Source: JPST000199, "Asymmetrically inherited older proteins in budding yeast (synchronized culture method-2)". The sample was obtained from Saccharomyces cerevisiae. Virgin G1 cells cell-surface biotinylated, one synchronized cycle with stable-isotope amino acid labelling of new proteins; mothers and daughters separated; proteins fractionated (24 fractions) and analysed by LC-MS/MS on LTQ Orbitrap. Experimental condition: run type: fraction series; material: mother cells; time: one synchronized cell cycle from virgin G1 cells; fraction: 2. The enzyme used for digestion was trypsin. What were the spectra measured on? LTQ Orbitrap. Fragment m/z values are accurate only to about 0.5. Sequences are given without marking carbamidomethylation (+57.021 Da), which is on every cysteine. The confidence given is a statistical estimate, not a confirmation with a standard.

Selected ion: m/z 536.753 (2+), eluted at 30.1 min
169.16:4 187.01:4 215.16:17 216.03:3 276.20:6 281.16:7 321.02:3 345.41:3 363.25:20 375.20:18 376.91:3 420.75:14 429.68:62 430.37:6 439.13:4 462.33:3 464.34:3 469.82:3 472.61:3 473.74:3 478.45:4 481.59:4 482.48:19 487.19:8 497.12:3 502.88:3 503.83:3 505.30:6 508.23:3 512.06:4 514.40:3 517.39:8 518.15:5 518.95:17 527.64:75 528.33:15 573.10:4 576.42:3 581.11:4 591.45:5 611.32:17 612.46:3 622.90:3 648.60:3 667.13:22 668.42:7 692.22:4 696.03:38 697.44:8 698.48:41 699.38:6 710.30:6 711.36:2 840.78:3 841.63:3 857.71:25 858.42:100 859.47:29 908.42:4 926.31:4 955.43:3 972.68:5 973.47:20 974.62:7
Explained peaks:
  215.16 b2+
  375.20 b3+
  420.75 y7-H2O++
  429.68 y7++
  462.33 b4+
  464.34 y4-H2O+
  482.48 y4+
  487.19 y8++
  527.64 precursor-H2O++
  611.32 y5+
  612.46 y5+ iso1
  698.48 y6+
  699.38 y6+ iso1
  858.42 y7+
  859.47 y7+ iso1
  955.43 y8-H2O+
  973.47 y8+
  974.62 y8+ iso1
Sequence: VDCSELSEK[Label:13C(6)] [99%]
Mods: a heavy SILAC label on K9
Monoisotopic mass: 1071.4850 Da
Share of listed intensity explained: 60%
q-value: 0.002
Protein match: Heat shock protein 104 (HSP104, P31539)
Residues: 641-649